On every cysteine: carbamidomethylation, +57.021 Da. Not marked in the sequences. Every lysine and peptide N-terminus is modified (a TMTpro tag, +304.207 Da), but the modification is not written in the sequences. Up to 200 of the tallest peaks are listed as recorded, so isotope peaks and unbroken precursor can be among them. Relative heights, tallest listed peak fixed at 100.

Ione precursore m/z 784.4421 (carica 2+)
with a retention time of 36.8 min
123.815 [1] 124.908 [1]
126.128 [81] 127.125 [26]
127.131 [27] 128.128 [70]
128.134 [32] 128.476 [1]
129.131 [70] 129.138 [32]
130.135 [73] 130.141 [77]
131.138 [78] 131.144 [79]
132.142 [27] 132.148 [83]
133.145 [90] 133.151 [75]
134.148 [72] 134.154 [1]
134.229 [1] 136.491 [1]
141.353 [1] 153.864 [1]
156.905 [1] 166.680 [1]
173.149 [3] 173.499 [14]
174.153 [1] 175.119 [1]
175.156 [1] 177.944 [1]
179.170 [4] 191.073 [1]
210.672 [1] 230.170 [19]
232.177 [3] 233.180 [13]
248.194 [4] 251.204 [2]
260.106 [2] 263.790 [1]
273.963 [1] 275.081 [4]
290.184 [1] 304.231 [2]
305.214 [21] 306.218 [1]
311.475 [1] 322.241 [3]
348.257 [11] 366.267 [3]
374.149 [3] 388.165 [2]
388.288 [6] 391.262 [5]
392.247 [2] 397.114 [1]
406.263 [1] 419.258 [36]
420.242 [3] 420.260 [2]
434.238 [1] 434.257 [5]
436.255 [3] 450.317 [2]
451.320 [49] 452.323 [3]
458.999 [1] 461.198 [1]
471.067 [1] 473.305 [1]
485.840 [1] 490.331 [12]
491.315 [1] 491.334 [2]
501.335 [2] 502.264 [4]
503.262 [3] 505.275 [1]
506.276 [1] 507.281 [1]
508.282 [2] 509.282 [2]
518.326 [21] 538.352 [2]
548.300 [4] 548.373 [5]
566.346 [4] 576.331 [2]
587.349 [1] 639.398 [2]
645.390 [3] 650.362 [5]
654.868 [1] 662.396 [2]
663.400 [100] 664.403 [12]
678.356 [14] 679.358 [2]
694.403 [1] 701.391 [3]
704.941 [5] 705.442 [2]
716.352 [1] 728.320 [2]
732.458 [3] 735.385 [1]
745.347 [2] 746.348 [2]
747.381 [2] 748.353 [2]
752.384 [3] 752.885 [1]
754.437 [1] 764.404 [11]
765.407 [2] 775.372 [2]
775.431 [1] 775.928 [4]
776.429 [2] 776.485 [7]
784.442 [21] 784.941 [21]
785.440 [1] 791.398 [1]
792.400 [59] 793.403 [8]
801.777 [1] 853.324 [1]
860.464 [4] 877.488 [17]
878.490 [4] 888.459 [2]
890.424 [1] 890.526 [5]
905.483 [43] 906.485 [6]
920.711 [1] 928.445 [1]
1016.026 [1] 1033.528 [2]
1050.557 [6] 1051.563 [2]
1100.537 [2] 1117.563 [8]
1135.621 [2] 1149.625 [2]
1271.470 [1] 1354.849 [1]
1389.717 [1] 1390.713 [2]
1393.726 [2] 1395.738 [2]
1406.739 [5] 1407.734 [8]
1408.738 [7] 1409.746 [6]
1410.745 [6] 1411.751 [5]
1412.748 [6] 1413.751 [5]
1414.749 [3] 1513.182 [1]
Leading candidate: NVCNIPDK
P(correct): 99%
Precursor error: +0.7 ppm; Share of listed intensity explained: 85%; Bonds covered: 7 of 7; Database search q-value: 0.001; From protein: MAM domain-containing glycosylphosphatidylinositol anchor protein 2 (Mdga2, P60756); Protein positions: 222-229
Marked peaks: 126.128: reporter; 127.125: reporter; 127.131: reporter; 128.128: reporter; 128.134: reporter; 129.131: reporter; 129.138: reporter; 130.135: reporter; 130.141: reporter; 131.138: reporter; 131.144: reporter; 132.142: reporter; 132.148: reporter; 133.145: reporter; 133.151: reporter; 134.148: reporter; 134.154: reporter; 260.106: internal-VC; 275.081: internal-CN; 305.214: tag ion; 306.218: tag ion isotope; 374.149: internal-VCN; 388.165: internal-CNI; 391.262: a1+; 419.258: b1+; 420.260: b1+ isotope; 451.320: y1+; 452.323: y1+ isotope; 490.331: a2+; 491.334: a2+ isotope; 518.326: b2+; 566.346: y2+; 645.390: y3-H2O+; 650.362: a3+; 663.400: y3+; 664.403: y3+ isotope; 678.356: b3+; 679.358: b3+ isotope; 764.404: a4+; 765.407: a4+ isotope; 775.372: b4-NH3+; 775.431: prec-H2O++; 775.928: prec-NH3++; 776.429: prec-NH3++ isotope; 776.485: y4+; 784.442: prec++; 784.941: prec++ isotope; 785.440: prec++ 2nd isotope; 792.400: b4+; 793.403: b4+ isotope; 877.488: a5+; 878.490: a5+ isotope; 888.459: b5-NH3+; 890.526: y5+; 905.483: b5+; 906.485: b5+ isotope; 1033.528: y6-NH3+; 1050.557: y6+; 1051.563: y6+ isotope; 1100.537: b7-NH3+; 1117.563: b7+; 1149.625: y7+

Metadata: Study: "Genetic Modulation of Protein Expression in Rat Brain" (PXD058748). Origin (species): Rattus norvegicus. Recorded for this sample: material: whole brain. Digestion: trypsin. Fragmentation by HCD; spectra measured on Orbitrap Fusion.